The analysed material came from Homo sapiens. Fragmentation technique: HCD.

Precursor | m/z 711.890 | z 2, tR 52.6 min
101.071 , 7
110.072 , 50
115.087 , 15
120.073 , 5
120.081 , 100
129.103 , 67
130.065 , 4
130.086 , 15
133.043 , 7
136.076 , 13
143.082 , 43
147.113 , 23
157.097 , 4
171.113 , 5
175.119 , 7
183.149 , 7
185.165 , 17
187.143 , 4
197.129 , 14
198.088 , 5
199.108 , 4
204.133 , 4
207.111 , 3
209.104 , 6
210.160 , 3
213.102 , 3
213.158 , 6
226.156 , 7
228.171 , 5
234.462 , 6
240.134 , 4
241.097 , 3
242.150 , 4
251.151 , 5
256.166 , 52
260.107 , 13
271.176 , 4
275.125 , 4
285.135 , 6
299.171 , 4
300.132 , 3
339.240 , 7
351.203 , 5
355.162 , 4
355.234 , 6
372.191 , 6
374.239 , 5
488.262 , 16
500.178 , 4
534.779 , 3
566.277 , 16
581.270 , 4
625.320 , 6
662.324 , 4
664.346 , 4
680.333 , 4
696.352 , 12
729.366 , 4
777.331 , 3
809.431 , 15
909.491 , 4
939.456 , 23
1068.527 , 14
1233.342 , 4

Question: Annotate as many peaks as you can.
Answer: 147.113: y1+ +K, 204.133: y2+ +G, 351.203: y3+ +F, 488.262: y4+ +H, 625.320: y5+ +H, 696.352: y6+ +A, 534.779: y9++ +C(cam)VL, 143.082: b1+ +(carb)-V, 256.166: b2+ +L, 355.234: b3+ +V, 129.103: y1-H2O+, 130.086: y1-NH3+, 115.087: a1+, 228.171: a2+, 185.165: LV-CO internal, 209.104: AH internal, 213.158: LV internal, 260.107: VC(cam) internal, 275.125: HH internal, 285.135: HF internal, 110.072: imm H, 120.081: imm F, 133.043: imm C(cam)

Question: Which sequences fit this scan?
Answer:
#1 (carb)-VLVC(cam)VLAHHFGK, 0.99